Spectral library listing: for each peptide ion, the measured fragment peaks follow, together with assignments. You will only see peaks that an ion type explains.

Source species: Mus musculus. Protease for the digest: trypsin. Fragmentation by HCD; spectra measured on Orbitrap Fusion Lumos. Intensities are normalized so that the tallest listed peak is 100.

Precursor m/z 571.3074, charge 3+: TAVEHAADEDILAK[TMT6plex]
145.097(9) = a2,
157.134(10) = LA-CO internal,
173.092(6) = b2,
185.128(7) = LA internal,
209.103(3) = HA internal,
230.170(18) = whole tag,
267.109(3) = EH internal,
366.177(3) = VEH internal,
376.276(48) = y1,
437.214(4) = AVEH internal,
447.313(100) = y2,
510.267(7) = a5,
538.262(12) = b5,
560.397(47) = y3,
581.305(4) = a6,
609.299(18) = b6,
680.336(9) = b7,
795.363(11) = b8,
924.405(7) = b9,
1021.421(6) = b10-H2O,
1039.432(69) = b10,
1124.520(5) = a11,
1152.515(8) = b11
Confidence in the match: confident

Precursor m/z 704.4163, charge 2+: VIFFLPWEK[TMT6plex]
120.081(23) = immonium F,
159.092(2) = immonium W,
185.165(30) = a2,
213.160(46) = b2,
230.170(20) = whole tag,
233.165(8) = IF-CO internal,
256.144(6) = PW-CO internal,
261.160(17) = IF internal,
267.149(24) = FF-CO internal,
284.139(6) = PW internal,
295.144(23) = FF internal,
360.228(31) = b3,
376.276(34) = y1,
394.729(5) = y4^2,
408.228(16) = IFF internal,
413.182(2) = PWE internal,
479.302(5) = a4,
487.308(3) = y2-H2O,
505.319(33) = y2,
507.296(3) = b4,
691.398(22) = y3,
788.450(98) = y4,
789.453(100) = y4+i,
901.534(6) = y5
Confidence in the match: confident

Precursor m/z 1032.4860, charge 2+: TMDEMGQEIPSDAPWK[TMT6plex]
186.087(13) = GQ internal,
205.100(13) = a2,
230.170(44) = whole tag,
233.095(12) = b2,
240.098(16) = QE-H2O internal,
245.077(22) = DE internal,
247.075(7) = MD internal,
258.108(17) = QE internal,
300.119(9) = PSD internal,
315.130(10) = GQE internal,
317.128(10) = MGQ internal,
348.122(21) = b3,
371.156(9) = PSDA internal,
376.117(14) = MDE internal,
376.276(60) = y1,
433.140(5) = DEMG internal,
446.169(9) = EMGQ internal,
459.155(8) = b4-H2O,
477.165(17) = b4,
562.355(10) = y2,
659.408(97) = y3,
730.444(67) = y4,
845.470(8) = y5,
932.504(8) = y6,
1011.547(5) = y7-H2O,
1012.548(5) = y7-H2O+i,
1029.556(100) = y7,
1142.641(10) = y8,
1143.642(13) = y8+i,
1271.686(5) = y9
Confidence in the match: confident